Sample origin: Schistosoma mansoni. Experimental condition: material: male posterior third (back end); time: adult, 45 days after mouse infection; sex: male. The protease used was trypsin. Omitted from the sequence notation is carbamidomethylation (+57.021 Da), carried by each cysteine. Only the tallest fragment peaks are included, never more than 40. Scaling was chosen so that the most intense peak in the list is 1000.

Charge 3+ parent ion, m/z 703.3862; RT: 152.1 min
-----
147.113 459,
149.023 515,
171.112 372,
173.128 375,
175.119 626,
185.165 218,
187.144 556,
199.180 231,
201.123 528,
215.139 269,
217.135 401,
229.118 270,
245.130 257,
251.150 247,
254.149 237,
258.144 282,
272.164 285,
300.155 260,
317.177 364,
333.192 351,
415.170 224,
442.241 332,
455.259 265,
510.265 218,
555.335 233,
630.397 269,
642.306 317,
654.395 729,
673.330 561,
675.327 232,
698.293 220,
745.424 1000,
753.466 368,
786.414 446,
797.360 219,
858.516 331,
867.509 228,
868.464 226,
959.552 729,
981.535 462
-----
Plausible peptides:
1. GRLDIVVNNAYSAVTFIQK [90%]
Formula: C95H154N26O28
Monoisotopic mass: 2107.1426 Da
Precursor error: -2.8 ppm
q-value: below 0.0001
From protein: Dehydrogenase/reductase SDR family member 1 (A0A5K4F1L1)
Identified fragments: 147.113 (y1), 442.241 (b4), 555.335 (b5), 654.395 (b6), 753.466 (b7), 867.509 (b8), 981.535 (b9), 258.144 (y2-NH3)